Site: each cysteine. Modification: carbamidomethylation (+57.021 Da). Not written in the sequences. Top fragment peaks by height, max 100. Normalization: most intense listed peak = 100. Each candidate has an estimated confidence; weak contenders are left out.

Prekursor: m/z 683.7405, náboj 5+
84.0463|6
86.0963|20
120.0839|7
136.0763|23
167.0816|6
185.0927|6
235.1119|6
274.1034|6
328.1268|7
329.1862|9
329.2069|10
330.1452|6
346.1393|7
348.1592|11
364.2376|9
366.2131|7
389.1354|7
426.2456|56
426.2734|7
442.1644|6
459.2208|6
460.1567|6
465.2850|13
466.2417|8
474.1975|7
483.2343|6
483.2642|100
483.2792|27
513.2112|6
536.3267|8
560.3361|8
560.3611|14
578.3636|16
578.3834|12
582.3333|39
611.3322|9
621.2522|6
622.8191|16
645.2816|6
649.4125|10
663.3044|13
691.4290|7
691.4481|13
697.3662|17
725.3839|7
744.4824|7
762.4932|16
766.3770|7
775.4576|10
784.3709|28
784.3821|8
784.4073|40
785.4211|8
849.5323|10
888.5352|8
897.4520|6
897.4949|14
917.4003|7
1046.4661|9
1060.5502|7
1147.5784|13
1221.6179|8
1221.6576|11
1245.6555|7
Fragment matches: 426.2456 -> y4 | 483.2642 -> y5 +G | 582.3333 -> y6 +V | 697.3662 -> y7 +D | 784.4073 -> y8 +S | 897.4949 -> y9 +I | 1060.5502 -> y10 +Y | 1147.5784 -> y11 +S | 622.8191 -> y12++ +P | 364.2376 -> b3 +ILH | 465.2850 -> b4 +T | 578.3636 -> b5 +L | 691.4481 -> b6 +L | 762.4932 -> b7 +A | 849.5323 -> b8 +S | 1221.6576 -> b12 | 611.3322 -> b12++ | 725.3839 -> b14++ +LD | 466.2417 -> y5-NH3 | 766.3770 -> y8-H2O | 560.3611 -> b5-H2O | 744.4824 -> b7-H2O | 888.5352 -> b9-H2O | 167.0816 -> PS-H2O internal | 185.0927 -> PS internal | 274.1034 -> SGE internal | 329.1862 -> LASG internal | 330.1452 -> PSY-H2O internal | 348.1592 -> PSY internal | 389.1354 -> SGED internal | 663.3044 -> PSYISD internal | 84.0463 -> immonium E-H2O | 86.0963 -> immonium L/I | 120.0839 -> immonium F | 136.0763 -> immonium Y
Proposed peptide: ILHTLLASGEDALDFTQESEPSYISDVGPPGR
Confidence: 0.99
PTMs: none
Calculated monoisotopic mass: 3413.6627 Da
Intensity explained: 69%
Bond coverage: 17 of 31
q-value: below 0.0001
Protein match: Nuclear pore complex protein Nup93 (NUP93, Q8N1F7)
Residues: 144-175
Residues the ladder does not order: I1-H3, G9-A12, L13-D14, F15-E20, P29-R32

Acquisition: The sample material stems from Homo sapiens. The sample: material: induced pluripotent stem cells; strain: 32R1-P32. Proteins were digested with trypsin. Data acquired on TripleTOF 5600.